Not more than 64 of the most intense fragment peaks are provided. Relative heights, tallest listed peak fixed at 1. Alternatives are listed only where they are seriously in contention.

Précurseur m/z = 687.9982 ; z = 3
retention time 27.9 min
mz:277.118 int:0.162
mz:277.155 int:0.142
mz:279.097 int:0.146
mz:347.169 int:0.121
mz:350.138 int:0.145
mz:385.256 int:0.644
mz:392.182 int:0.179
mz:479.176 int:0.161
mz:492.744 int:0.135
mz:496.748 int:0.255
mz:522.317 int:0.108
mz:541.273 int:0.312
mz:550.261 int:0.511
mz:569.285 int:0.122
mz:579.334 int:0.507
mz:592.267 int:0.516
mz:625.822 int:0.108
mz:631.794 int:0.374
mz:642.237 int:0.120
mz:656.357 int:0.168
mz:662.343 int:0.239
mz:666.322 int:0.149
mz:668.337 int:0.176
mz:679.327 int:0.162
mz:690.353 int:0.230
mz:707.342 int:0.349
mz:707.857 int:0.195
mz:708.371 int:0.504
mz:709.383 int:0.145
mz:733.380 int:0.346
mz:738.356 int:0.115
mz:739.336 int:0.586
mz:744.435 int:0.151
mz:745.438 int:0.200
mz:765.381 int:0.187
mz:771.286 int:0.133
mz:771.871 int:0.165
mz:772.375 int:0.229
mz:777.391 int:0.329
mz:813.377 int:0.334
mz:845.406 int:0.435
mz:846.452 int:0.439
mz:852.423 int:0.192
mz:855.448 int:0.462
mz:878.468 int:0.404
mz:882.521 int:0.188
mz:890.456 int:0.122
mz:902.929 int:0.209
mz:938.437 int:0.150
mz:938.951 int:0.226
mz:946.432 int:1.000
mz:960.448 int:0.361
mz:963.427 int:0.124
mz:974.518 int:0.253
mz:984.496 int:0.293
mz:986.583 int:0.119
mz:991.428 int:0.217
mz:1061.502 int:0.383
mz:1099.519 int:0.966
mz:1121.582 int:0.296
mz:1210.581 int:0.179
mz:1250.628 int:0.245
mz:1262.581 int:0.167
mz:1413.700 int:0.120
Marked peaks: y5 (662.343); y6 (733.380); y7 (846.452); y8 (974.518); y9 (1121.582); y10 (1250.628); y10^2 (625.822); y11 (1413.700); y11^2 (707.342); y12^2 (771.871); y13^2 (845.406); y14^2 (902.929); y15^2 (946.432); int(SDFE) (479.176); y12^2 M+1 (772.375)
Likeliest peptide: AVSDFEYEFQLANMNRK
Estimated probability: 90%
Modifications: none
Calculated monoisotopic mass: 2060.9626 Da
Error: +4.9 ppm
Matched intensity: 26%
Backbone bonds with an ion: 11 of 16
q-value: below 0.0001
From protein: Phosphopantetheine adenylyltransferase (coaD, A0AAE6KSN2)
Position in protein: 90-106
Organism: Myxococcus xanthus
Residues whose order the peaks leave open: A1-V2, N13-K17

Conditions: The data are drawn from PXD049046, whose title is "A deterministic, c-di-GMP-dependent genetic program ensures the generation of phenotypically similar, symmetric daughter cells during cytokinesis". Derived from Myxococcus xanthus. Recorded for this sample: material: cells; treatment: biotin 100 µM and cephalexin 35 µg/ml; time: 4 h; medium: 1% CTT liquid medium; extract: streptavidin enrichment of biotinylated proteins, on-bead tryptic digest. Protein digestion was performed with trypsin. Precursors were fragmented using HCD; instrument: Orbitrap Exploris 480.